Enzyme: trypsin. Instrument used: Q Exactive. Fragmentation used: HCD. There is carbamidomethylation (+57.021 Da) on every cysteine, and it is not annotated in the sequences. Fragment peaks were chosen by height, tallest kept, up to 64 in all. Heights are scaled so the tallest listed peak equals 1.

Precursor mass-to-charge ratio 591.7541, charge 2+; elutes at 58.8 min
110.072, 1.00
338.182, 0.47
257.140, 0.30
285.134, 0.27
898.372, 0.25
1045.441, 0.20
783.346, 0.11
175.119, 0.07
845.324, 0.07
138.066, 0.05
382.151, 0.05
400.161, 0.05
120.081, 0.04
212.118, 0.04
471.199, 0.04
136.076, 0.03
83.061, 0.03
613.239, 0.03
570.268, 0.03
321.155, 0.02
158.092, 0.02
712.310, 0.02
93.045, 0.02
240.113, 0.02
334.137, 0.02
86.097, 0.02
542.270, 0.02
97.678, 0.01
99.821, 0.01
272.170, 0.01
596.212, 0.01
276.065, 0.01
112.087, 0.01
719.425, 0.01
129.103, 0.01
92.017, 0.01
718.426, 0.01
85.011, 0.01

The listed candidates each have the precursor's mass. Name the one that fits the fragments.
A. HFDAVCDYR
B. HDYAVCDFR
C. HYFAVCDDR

A, i.e. HFDAVCDYR. A count of matched b and y ions gives 12 for A, 2 for B and 2 for C.

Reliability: 0.99
Explained peaks:
175.119,y1 +R
338.182,y2 +Y
613.239,y4 +CD
712.310,y5 +V
783.346,y6 +A
898.372,y7 +D
1045.441,y8 +F
285.134,b2 +HF
400.161,b3 +D
471.199,b4 +A
570.268,b5 +V
845.324,b7 +CD
158.092,y1-NH3
321.155,y2-NH3
596.212,y4-NH3
382.151,b3-H2O
257.140,a2
542.270,a5
276.065,CD internal
334.137,FDA internal
110.072,H immonium
112.087,R-NH3 immonium
120.081,F immonium
136.076,Y immonium